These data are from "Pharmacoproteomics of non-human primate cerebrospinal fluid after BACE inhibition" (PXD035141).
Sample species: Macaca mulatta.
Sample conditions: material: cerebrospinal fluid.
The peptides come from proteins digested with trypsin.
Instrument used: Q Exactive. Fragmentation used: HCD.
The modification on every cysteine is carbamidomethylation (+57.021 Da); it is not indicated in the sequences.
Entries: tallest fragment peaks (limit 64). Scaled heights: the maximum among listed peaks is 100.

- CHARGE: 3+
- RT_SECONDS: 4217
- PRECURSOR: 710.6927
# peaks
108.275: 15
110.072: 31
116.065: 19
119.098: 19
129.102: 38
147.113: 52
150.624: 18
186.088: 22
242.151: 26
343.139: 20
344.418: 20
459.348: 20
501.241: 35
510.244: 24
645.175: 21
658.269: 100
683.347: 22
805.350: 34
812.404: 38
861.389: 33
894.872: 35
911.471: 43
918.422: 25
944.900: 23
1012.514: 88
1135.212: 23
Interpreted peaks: 683.347 [y6+], 812.404 [y7+], 911.471 [y8+], 1012.514 [y9+], 805.350 [b7+], 918.422 [b8+], 510.244 [b9++], 501.241 [b9-H2O++], 110.072 [immonium H]
Interpretation: M(+15.99)RPSTDTITVTVENSHGLR (probable)
Modifications: oxidation on M1 | Theoretical neutral mass: 2129.0535 Da | Explained intensity: 40% | Bonds covered: 7 of 18 | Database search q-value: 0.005 | Observed mass: 2129.056 Da